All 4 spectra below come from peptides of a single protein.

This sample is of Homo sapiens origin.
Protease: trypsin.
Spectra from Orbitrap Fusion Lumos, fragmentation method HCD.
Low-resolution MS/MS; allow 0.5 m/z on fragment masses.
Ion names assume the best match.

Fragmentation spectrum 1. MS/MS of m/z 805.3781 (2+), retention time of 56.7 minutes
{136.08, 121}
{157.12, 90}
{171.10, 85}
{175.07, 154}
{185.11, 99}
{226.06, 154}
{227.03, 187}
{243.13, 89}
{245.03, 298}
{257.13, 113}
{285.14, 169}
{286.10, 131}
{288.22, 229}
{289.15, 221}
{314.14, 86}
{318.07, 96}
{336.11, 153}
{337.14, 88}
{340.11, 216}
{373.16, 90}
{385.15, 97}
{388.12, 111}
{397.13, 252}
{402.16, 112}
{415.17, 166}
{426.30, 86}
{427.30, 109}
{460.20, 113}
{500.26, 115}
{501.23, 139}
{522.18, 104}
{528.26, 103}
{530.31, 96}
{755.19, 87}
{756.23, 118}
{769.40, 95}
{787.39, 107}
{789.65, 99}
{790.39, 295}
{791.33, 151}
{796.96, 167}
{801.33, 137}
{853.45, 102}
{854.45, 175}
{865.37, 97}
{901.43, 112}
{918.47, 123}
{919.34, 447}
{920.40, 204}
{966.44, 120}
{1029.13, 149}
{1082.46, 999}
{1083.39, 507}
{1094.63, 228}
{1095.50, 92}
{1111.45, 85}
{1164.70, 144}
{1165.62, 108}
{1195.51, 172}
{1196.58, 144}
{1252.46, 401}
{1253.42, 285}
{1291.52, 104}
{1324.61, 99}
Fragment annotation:
136.08 → imm Y
157.12 → y1-H2O+
175.07 → y1+
227.03 → b2-H2O+
245.03 → b2+
289.15 → y2+
340.11 → b3-H2O+
388.12 → y3+
397.13 → b4-H2O+
415.17 → b4+
460.20 → y7++
500.26 → a5+
501.23 → y4+
528.26 → b5+
790.39 → y6+
791.33 → y6+ 13C
919.34 → y7+
920.40 → y7+ 13C
1082.46 → y8+
1083.39 → y8+ 13C
1195.51 → y9+
1196.58 → y9+ 13C
1252.46 → y10+
1253.42 → y10+ 13C
Possible identities:
* EDLGLYEC[Carbamidomethyl]ELVNR (0.99)

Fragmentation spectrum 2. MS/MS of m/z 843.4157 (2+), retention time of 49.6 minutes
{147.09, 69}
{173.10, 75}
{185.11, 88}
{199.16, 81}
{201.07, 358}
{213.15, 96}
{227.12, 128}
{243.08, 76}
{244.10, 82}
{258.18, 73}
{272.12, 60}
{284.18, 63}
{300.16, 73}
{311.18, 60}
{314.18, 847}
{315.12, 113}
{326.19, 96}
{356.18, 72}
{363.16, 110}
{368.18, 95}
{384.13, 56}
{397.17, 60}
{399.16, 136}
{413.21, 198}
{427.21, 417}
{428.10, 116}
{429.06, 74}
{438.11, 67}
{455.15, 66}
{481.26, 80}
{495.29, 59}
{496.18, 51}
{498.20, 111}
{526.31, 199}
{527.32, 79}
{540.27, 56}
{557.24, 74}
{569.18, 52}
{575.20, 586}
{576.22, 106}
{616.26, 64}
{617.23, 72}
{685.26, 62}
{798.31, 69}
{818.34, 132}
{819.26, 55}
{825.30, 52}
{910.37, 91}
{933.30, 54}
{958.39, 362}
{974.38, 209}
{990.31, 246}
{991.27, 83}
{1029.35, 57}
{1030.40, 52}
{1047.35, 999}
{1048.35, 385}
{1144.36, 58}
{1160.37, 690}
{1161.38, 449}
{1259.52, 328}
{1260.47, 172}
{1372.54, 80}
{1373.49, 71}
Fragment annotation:
147.09 → y1+
173.10 → a2+
201.07 → b2+
258.18 → y2-H2O+
314.18 → b3+
363.16 → y3+
399.16 → a4+
427.21 → b4+
428.10 → b4+ 13C
498.20 → a5+
526.31 → b5+
527.32 → b5+ 13C
557.24 → y5-H2O+
575.20 → y5+
576.22 → y5+ 13C
818.34 → y7+
819.26 → y7+ 13C
933.30 → y8+
990.31 → y9+
991.27 → y9+ 13C
1029.35 → y10-H2O+
1047.35 → y10+
1048.35 → y10+ 13C
1160.37 → y11+
1161.38 → y11+ 13C
1259.52 → y12+
1260.47 → y12+ 13C
1372.54 → y13+
1373.49 → y13+ 13C
Possible identities:
* AELLVLGGDNEPDSEK (0.99)

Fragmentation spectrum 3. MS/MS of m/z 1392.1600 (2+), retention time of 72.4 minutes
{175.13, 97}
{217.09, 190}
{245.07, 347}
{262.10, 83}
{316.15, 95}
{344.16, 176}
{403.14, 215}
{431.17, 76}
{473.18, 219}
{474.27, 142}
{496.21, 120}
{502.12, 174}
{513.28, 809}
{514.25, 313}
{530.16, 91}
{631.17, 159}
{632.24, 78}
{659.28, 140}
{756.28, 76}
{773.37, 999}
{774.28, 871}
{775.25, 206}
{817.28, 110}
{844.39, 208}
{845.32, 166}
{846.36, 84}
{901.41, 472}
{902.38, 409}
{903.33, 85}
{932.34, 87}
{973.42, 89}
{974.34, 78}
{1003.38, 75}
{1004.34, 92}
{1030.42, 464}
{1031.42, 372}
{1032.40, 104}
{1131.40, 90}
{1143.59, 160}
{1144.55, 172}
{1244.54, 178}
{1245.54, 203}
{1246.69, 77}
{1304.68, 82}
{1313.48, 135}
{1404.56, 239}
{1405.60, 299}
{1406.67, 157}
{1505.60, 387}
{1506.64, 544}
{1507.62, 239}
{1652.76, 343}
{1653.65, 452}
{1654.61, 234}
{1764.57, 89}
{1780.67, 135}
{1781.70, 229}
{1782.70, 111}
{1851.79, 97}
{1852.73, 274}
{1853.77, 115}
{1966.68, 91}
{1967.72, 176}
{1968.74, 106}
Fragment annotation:
175.13 → y1+
403.14 → b4+
496.21 → y4-NH3+
502.12 → b5+
513.28 → y4+
514.25 → y4+ 13C
631.17 → b6+
632.24 → b6+ 13C
659.28 → y5-NH3+
756.28 → y6-NH3+
773.37 → y6+
817.28 → b8+
844.39 → y7+
901.41 → y8+
932.34 → b9+
1003.38 → b10+
1030.42 → y9+
1031.42 → y9+ 13C
1131.40 → b11+
1143.59 → y10+
1244.54 → y11+
1404.56 → y12+
1505.60 → y13+
1652.76 → y14+
1780.67 → y15+
1851.79 → y16+
Possible identities:
* ASPFVEGEDAQFTC[Carbamidomethyl]TIEGAPYPQIR (0.99)

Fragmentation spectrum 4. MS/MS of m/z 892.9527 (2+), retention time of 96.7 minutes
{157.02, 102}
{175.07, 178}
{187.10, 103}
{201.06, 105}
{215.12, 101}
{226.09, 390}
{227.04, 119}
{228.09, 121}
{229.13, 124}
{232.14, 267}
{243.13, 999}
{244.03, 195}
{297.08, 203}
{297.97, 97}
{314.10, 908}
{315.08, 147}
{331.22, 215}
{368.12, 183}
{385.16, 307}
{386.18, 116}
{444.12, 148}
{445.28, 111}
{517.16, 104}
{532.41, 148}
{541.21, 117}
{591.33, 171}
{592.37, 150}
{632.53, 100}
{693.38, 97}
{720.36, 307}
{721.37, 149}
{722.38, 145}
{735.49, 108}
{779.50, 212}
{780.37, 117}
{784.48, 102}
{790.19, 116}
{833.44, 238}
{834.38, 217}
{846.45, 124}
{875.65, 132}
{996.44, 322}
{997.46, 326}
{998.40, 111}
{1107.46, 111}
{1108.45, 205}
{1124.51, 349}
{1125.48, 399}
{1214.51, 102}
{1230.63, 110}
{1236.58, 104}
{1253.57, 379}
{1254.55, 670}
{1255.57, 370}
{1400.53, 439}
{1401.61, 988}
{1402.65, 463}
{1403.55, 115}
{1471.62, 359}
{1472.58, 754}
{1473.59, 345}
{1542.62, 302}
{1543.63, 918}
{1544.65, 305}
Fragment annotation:
157.02 → y1-H2O+
175.07 → y1+
215.12 → a2+ or y2-NH3+
226.09 → b2-NH3+
232.14 → y2+
243.13 → b2+
297.08 → b3-NH3+
314.10 → b3+
331.22 → y3+
368.12 → b4-NH3+
385.16 → b4+
444.12 → y4+
532.41 → b5+
591.33 → y5+
720.36 → y6+
721.37 → y6+ 13C
833.44 → y7+
996.44 → y8+
1107.46 → y9-NH3+
1124.51 → y9+
1236.58 → y10-NH3+
1253.57 → y10+
1400.53 → y11+
1471.62 → y12+
1542.62 → y13+
Possible identities:
* NQAAFEQYLEFLVGR (0.99)

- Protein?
  Obscurin (OBSCN, Q5VST9).